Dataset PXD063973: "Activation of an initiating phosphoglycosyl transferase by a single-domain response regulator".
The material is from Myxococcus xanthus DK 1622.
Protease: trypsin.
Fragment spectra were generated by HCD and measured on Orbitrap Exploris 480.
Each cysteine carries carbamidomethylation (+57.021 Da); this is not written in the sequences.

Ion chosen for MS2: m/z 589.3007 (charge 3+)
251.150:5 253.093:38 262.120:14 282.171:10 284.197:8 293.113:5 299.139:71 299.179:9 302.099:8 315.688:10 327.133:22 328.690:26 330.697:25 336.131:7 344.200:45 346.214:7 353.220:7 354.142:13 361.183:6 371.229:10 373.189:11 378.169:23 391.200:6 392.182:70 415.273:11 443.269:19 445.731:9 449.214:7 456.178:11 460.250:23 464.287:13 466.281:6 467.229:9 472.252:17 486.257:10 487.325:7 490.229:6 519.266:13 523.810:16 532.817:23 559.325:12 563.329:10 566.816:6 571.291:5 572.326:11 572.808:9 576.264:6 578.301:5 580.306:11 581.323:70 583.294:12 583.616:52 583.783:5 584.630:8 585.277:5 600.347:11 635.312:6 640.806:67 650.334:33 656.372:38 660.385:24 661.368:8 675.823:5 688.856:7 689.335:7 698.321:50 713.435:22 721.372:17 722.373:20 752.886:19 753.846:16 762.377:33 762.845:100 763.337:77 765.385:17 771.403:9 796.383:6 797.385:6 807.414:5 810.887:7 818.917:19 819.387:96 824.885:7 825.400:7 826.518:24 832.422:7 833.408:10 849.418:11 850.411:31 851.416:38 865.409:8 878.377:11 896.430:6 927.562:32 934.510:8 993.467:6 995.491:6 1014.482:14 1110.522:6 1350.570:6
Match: FNPSHLEAVDPVVEGR - 0.90
Mods: none
Chemical formula: C78H120N22O25
Monoisotopic mass: 1764.8795 Da
Precursor mass error: +0.4 ppm
Intensity explained: 13%
Bonds covered: 9 of 15
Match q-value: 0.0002
Precursor neutral mass: 1764.880 Da
Annotation:
| m/z | ion |
|---|---|
| 262.12 | b2 |
| 328.69 | y6 2+ |
| 361.18 | y3 |
| 460.25 | y4 |
| 559.33 | y5 |
| 583.29 | prec-H2O 3+ |
| 583.62 | prec-NH3 3+ |
| 656.37 | y6 |
| 752.89 | y14 2+ |
| 771.40 | y7 |
| 796.38 | b15 2+ |
| 825.40 | b7 |
| 896.43 | b8 |
| 995.49 | b9 |
| 1110.52 | b10 |